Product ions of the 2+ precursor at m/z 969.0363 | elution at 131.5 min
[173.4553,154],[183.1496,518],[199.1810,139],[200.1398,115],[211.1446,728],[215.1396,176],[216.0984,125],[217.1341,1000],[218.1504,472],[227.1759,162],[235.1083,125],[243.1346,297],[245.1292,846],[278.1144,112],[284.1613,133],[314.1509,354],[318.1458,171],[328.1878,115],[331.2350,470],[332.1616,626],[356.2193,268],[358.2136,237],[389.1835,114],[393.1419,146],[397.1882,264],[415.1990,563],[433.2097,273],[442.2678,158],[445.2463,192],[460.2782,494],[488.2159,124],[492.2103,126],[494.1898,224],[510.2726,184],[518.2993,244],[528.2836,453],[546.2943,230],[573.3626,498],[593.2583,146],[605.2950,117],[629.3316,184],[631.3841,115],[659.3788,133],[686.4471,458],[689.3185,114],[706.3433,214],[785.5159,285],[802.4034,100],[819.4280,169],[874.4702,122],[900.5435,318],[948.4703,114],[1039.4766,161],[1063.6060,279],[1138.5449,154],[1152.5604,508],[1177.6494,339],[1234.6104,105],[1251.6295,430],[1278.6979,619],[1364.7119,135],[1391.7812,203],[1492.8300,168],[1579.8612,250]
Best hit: IPFSTLTNYDVLLELAK
Est. probability: 95%
Elemental formula: C91H145N19O27
Theoretical neutral mass: 1936.0557 Da
Error: +1.2 ppm
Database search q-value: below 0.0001
Protein match: Orotate phosphoribosyltransferase (pyrE, P58856)
Position in protein: 175-191
Annotated peaks: a2 = 183.1496; int(LL-CO) = 199.1810; y2-H2O = 200.1398; b2 = 211.1446; int(TL) = 215.1396; int(TN) = 216.0984; int(PF-CO) = 217.1341; y2 = 218.1504; int(LL) = 227.1759; int(FS) = 235.1083; int(LE) = 243.1346; int(PF) = 245.1292; int(NY) = 278.1144; int(PFS-H2O) = 314.1509; int(DVL) = 328.1878; y3 = 331.2350; int(PFS) = 332.1616; int(LLE) = 356.2193; b3 = 358.2136; int(NYD) = 393.1419; int(PFST) = 433.2097; y4-H2O = 442.2678; b4 = 445.2463; y4 = 460.2782; int(NYDV) = 492.2103; int(TNYD) = 494.1898; a5 = 518.2993; b5-H2O = 528.2836; b5 = 546.2943; y5 = 573.3626; a6 = 631.3841; b6 = 659.3788; y6 = 686.4471; y7 = 785.5159; b8 = 874.4702; y8 = 900.5435; y9 = 1063.6060; b10 = 1152.5604; y10 = 1177.6494; b11-NH3 = 1234.6104; b11 = 1251.6295; y11 = 1278.6979; b12 = 1364.7119; y12 = 1391.7812; y13 = 1492.8300; y14 = 1579.8612

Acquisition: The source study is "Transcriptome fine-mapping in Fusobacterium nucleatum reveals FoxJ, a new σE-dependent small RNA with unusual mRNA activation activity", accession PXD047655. Taxonomy: Fusobacterium nucleatum subsp. nucleatum ATCC 23726. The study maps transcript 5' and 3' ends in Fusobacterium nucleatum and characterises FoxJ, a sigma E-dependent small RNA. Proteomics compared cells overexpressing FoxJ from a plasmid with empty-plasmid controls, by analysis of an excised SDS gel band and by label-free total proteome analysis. Recorded for this sample: strain: ATCC 23726; material: cells; genome: NZ_CP028109.1. The proteins underwent trypsin digestion. Fragmentation: HCD; instrument: Orbitrap Fusion.